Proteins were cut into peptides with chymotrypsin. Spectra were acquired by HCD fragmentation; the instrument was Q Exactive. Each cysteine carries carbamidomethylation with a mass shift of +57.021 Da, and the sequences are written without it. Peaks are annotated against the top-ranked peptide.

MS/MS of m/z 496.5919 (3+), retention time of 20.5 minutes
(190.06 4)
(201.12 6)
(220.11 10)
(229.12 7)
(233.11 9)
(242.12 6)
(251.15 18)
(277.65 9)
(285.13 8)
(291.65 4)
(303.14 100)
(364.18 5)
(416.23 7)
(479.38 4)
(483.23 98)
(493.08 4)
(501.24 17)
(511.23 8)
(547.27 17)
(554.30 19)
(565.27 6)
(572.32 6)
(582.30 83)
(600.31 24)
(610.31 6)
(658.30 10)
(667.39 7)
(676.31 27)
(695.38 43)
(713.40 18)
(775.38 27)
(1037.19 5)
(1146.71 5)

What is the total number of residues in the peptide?
12 residues in total.

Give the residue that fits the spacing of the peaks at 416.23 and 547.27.
It works out to 131.04, which fits methionine (M) (residue mass 131.04).

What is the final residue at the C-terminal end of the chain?
Phenylalanine, i.e. F.

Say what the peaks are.
201.12 VE-CO internal, 229.12 VE internal, 242.12 b4-H2O++, 251.15 IH internal, 285.13 y2-H2O, 291.65 b5-H2O++, 303.14 y2, 416.23 y3, 483.23 b4-H2O, 501.24 b4, 511.23 EMIH internal, 547.27 y4, 572.32 y9++, 582.30 b5-H2O, 600.31 b5, 658.30 y5-H2O, 676.31 y5, 695.38 b6-H2O, 713.40 b6, 775.38 y6

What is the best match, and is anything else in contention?
ENTRVIVEMIHF
Estimated confidence: firm
Alternatives: n/a